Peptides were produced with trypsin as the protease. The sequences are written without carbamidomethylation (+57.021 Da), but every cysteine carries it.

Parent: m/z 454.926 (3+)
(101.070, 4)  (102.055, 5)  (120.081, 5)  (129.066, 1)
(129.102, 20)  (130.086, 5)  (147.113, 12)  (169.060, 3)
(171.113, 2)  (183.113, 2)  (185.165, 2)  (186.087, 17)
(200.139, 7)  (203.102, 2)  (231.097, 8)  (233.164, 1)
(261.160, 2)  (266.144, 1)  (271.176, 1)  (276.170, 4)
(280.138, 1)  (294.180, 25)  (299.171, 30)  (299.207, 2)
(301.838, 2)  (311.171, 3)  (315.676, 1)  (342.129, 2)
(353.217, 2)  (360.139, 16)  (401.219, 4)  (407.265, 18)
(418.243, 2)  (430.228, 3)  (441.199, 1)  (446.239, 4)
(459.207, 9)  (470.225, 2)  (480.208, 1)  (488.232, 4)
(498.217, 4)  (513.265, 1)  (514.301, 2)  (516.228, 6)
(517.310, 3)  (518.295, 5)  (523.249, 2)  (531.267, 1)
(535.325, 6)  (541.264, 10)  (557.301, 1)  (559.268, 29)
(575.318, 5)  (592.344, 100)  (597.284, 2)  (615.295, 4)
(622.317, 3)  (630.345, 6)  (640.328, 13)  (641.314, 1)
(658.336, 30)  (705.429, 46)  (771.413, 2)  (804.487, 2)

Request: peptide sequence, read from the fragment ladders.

Converting the precursor at m/z 454.926 (3+) to neutral mass gives 1361.756 Da.

Take water plus a proton (19.018) as the start and read the y series from the C-terminus:
y1 147.113: +128.095 = K
y2 294.180: +147.067 = F
y3 407.265: +113.085 = L/I
y4 535.325: +128.060 = Q
y5 592.344: +57.019 = G
y6 705.429: +113.085 = L/I
y7 804.487: +99.058 = V
MH+ - last y ion: 558.28 = a gap, not read here

b series, reading in from the N-terminus, initial value a proton (1.007):
b2 200.139: +199.132 = possibly A + K (order not shown)
b4 430.228: +230.089 = possibly E + T, or M + V (order not shown)
b5 559.268: +129.040 = E
b6 658.336: +99.068 = V
b7 771.413: +113.077 = L/I

These singly charged ions give only part of the sequence: <199.132><230.089>EVLGQLFK. L is written for L/I.

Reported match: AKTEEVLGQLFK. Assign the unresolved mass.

Gap 199.132 -> AK (199.132)
Gap 230.089 -> TE (230.090)
The whole peptide comes to 1361.755 Da, against 1361.756 measured.

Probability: 0.99
Ions assigned:
| m/z | ion |
|---|---|
| 147.11 | y1 |
| 294.18 | y2 |
| 407.27 | y3 |
| 535.33 | y4 |
| 592.34 | y5 |
| 705.43 | y6 |
| 353.22 | y6++ |
| 804.49 | y7 |
| 200.14 | b2 |
| 430.23 | b4 |
| 559.27 | b5 |
| 280.14 | b5++ |
| 658.34 | b6 |
| 771.41 | b7 |
| 129.10 | y1-H2O |
| 130.09 | y1-NH3 |
| 276.17 | y2-H2O |
| 517.31 | y4-H2O |
| 518.30 | y4-NH3 |
| 575.32 | y5-NH3 |
| 183.11 | b2-NH3 |
| 541.26 | b5-H2O |
| 640.33 | b6-H2O |
| 641.31 | b6-NH3 |
| 630.35 | a6 |
| 171.11 | internal LG |
| 186.09 | internal GQ |
| 203.10 | internal TE-CO |
| 231.10 | internal TE |
| 233.16 | internal LF-CO |
| 261.16 | internal LF |
| 299.17 | internal LGQ |
| 342.13 | internal TEE-H2O |
| 360.14 | internal TEE |
| 446.24 | internal GQLF |
| 459.21 | internal TEEV |
| 488.23 | internal KTEE |
| 101.07 | imm. Q |
| 102.06 | imm. E |
| 120.08 | imm. F |